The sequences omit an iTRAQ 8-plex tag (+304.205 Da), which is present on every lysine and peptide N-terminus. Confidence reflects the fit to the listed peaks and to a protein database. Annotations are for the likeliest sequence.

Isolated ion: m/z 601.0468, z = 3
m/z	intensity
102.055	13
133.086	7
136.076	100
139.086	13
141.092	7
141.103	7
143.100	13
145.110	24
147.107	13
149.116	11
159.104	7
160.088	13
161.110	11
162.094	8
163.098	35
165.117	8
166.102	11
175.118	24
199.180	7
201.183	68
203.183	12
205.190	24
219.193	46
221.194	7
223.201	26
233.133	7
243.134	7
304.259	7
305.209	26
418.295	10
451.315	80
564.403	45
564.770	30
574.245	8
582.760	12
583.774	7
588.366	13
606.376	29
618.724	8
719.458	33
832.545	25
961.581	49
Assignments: 136.076 is imm Y, 451.315 is y1, 961.581 is b6, 564.403 is y2, 719.458 is b4, 606.376 is b3, 832.545 is b5, 588.366 is b3-H2O, 102.055 is imm E, 243.134 is int LE
Call: SLTLLEYLLK (98%)
Mods: only the fixed ones; Chemical formula: C71[13C]14H145N17[15N]2O22; Theoretical neutral mass: 1800.1222 Da; Precursor error: -2.0 ppm; Intensity explained: 43%; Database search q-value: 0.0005; From protein: Epsin 1b (A0A3Q1GPI0); Residues: 76-85; Organism: Acanthochromis polyacanthus

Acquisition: Taxon: Acanthochromis polyacanthus. Proteins were subjected to digestion with trypsin. Instrument | Q Exactive HF.